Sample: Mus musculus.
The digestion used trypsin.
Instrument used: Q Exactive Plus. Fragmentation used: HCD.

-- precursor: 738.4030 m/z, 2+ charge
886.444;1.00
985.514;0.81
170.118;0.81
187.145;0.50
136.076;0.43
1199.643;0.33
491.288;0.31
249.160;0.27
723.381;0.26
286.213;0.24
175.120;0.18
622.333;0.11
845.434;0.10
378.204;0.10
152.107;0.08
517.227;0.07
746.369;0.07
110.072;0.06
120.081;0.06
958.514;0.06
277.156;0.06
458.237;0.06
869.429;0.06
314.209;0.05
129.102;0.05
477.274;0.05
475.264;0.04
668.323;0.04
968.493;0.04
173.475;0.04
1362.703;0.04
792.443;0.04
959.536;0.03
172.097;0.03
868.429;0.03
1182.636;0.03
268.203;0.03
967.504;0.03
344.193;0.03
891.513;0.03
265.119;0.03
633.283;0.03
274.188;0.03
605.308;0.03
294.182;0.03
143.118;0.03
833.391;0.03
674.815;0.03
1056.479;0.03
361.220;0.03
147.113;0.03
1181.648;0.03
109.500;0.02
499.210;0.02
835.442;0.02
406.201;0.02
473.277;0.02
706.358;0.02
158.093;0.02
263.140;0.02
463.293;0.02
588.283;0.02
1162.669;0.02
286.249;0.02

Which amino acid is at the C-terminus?
Arginine (R).

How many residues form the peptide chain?
A total of 11 residues.

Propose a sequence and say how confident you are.
LYK(hib)VYTFNSVR
Certainty: probable, 90%
Other possibilities: n/a

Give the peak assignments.
  175.120 y1
  274.188 y2
  361.220 y3
  475.264 y4
  622.333 y5
  723.381 y6
  886.444 y7
  985.514 y8
  1199.643 y9
  1362.703 y10
  277.156 b2
  491.288 b3
  158.093 y1-NH3
  344.193 y3-NH3
  458.237 y4-NH3
  605.308 y5-NH3
  706.358 y6-NH3
  868.429 y7-H2O
  967.504 y8-H2O
  968.493 y8-NH3
  473.277 b3-H2O
  249.160 a2
  463.293 a3
  263.140 VY internal
  265.119 YT internal
  286.213 K(hib)V-CO internal
  314.209 K(hib)V internal
  378.204 YK(hib) internal
  477.274 YK(hib)V internal
  120.081 imm F
  136.076 imm Y

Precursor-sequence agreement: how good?
Calculated m/z 738.3983 implies an error of +6.4 ppm.

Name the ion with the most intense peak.
It is y7 at m/z 886.444: the last 7 residues (YTFNSVR), charge 1+.

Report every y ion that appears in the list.
y1, y2, y3, y4, y5, y6, y7, y8, y9 and y10.